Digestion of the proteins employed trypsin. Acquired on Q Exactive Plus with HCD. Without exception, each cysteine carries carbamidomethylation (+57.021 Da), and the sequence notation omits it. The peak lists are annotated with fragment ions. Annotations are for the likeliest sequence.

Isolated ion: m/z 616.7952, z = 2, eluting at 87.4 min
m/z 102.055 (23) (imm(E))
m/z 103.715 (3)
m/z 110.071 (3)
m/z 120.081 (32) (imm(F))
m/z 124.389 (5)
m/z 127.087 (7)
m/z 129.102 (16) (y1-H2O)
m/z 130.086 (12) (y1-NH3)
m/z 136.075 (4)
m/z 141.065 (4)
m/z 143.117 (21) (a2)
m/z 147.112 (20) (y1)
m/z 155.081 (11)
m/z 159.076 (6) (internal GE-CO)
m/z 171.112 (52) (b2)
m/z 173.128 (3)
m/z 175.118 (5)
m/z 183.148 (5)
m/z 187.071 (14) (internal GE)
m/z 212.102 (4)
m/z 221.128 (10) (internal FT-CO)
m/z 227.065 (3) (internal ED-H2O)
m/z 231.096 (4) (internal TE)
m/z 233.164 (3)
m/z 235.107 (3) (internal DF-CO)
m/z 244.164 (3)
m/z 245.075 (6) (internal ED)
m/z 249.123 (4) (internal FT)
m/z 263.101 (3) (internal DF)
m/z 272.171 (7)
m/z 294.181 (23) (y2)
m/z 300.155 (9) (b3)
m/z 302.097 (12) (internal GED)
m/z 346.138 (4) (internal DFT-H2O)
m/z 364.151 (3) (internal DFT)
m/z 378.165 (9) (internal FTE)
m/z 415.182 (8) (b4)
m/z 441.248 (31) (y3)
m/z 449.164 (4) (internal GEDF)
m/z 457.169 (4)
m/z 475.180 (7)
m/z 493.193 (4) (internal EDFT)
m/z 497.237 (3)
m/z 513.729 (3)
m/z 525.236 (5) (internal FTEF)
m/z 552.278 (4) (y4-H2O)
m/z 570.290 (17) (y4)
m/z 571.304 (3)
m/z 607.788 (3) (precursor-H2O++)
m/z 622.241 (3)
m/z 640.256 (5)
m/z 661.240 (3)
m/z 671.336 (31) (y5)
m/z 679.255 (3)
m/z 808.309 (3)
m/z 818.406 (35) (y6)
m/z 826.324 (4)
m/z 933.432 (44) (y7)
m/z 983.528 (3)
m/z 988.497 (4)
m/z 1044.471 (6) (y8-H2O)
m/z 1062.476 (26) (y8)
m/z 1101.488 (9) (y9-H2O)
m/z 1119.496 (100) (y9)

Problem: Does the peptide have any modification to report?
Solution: Modifications to report: none.

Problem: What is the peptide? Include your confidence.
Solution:
1. LGEDFTEFFK 0.99

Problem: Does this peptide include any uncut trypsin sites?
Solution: The peptide contains none.

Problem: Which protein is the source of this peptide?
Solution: Apoptosis inhibitor 5 (Mp_6g20990, A0AAF6BUC7), residues 374 to 383.

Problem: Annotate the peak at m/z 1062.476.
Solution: For m/z 1062.476, the assignment is y8: the last 8 residues (EDFTEFFK), charge 1+.

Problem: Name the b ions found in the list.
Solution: b2, b3 and b4.